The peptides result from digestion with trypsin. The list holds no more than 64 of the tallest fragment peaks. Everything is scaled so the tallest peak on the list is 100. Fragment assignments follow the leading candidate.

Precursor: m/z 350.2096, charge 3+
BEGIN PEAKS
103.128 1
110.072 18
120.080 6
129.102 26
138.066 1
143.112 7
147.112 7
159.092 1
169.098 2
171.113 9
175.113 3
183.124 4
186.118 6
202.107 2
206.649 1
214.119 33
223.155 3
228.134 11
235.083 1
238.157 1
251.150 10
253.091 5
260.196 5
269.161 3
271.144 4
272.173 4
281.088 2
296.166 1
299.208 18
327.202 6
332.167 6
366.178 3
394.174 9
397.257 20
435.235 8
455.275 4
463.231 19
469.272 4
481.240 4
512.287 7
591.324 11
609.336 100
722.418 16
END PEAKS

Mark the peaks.
110.072 → immonium H
129.102 → y1-H2O
147.112 → y1
171.113 → b2
214.119 → internal GGV
223.155 → internal HL-CO
228.134 → b3
251.150 → internal HL
253.091 → internal DH
260.196 → y2
296.166 → y5-H2O++
299.208 → a4
327.202 → b4
366.178 → internal DHL
397.257 → y3
463.231 → internal IPDH
512.287 → y4
591.324 → y5-H2O
609.336 → y5
722.418 → y6

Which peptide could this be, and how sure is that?
LGGVIPDHLK (prob. 0.99)